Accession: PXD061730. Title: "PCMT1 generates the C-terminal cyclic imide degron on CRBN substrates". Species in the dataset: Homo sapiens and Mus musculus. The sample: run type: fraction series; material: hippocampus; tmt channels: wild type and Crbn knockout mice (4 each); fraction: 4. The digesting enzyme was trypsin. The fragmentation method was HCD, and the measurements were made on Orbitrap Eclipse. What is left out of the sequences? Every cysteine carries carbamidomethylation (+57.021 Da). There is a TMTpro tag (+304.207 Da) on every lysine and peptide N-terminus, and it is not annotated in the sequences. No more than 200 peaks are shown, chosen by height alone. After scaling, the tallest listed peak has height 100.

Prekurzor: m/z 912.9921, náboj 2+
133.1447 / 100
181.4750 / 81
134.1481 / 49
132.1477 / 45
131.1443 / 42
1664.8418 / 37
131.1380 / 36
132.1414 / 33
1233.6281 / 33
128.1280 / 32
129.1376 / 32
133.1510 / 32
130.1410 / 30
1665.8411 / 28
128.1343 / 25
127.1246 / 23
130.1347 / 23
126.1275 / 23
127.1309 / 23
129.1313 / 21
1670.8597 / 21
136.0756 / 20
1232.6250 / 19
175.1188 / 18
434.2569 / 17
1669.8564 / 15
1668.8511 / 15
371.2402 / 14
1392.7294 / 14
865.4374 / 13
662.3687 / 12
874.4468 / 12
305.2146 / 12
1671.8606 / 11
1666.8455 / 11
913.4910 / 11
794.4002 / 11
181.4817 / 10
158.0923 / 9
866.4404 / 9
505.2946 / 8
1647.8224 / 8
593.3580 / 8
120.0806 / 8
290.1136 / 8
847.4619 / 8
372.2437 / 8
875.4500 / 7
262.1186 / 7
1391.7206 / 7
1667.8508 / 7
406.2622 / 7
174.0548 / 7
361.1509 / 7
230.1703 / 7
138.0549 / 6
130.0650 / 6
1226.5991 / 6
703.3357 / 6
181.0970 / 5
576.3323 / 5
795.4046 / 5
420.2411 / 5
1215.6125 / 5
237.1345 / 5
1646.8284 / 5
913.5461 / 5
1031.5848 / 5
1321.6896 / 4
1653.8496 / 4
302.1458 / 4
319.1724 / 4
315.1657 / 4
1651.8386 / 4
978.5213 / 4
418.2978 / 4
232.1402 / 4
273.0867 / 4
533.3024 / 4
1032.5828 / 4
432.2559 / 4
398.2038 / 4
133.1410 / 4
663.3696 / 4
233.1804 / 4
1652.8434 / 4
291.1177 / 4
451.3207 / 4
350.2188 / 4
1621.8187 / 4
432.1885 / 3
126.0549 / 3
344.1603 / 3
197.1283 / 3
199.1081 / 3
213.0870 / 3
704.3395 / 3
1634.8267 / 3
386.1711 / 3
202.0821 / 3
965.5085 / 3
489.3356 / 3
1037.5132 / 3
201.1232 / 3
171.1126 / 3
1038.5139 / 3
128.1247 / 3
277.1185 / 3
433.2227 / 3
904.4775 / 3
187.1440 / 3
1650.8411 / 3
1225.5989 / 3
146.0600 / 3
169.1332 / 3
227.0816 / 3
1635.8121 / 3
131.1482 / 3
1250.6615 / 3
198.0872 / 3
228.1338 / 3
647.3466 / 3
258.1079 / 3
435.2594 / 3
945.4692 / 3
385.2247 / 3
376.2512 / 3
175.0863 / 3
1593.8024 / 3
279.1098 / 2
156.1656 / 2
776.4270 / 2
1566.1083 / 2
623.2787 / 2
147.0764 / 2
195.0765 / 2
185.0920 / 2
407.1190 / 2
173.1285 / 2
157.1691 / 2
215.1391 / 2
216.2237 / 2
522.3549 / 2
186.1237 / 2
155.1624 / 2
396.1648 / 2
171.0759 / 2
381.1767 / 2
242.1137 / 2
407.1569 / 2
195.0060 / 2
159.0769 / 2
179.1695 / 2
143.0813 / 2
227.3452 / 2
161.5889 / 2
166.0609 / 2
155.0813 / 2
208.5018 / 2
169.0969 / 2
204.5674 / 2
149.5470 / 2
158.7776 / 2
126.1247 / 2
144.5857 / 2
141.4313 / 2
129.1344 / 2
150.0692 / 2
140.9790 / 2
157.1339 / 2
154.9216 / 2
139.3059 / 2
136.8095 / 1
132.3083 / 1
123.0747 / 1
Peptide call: EAAW(+31.99)AISNLTISGR - 90%
Formula: C73[13C]7H130N20[15N]2O26
Theoretical neutral mass: 1823.9702 Da
Precursor error: -0.3 ppm
Explained intensity: 52%
Backbone bonds with an ion: 11 of 13
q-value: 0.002
Neutral mass: 1823.970 Da
Peak identities:
126.1247	reporter
126.1275	reporter
127.1246	reporter
127.1309	reporter
128.1247	reporter
128.1280	reporter
128.1343	reporter
129.1313	reporter
129.1344	reporter
129.1376	reporter
130.1347	reporter
130.1410	reporter
131.1380	reporter
131.1443	reporter
131.1482	reporter
132.1414	reporter
132.1477	reporter
133.1410	reporter
133.1447	reporter
133.1510	reporter
134.1481	reporter
158.0923	y1-NH3+
175.1188	y1+
232.1402	y2+
302.1458	y3-NH3+
305.2146	whole tag
315.1657	ISN internal
319.1724	y3+
361.1509	AAW(+31.99) internal
406.2622	a1+
432.1885	AAW(+31.99)A internal
432.2559	y4+
434.2569	b1+
435.2594	b1+ M+1
505.2946	b2+
533.3024	y5+
576.3323	b3+
794.4002	b4+
795.4046	b4+ M+1
847.4619	y8+
865.4374	b5+
866.4404	b5+ M+1
904.4775	precursor-NH3++
978.5213	b6+
1031.5848	y10+
1032.5828	y10+ M+1
1232.6250	y11-NH3+
1391.7206	y13+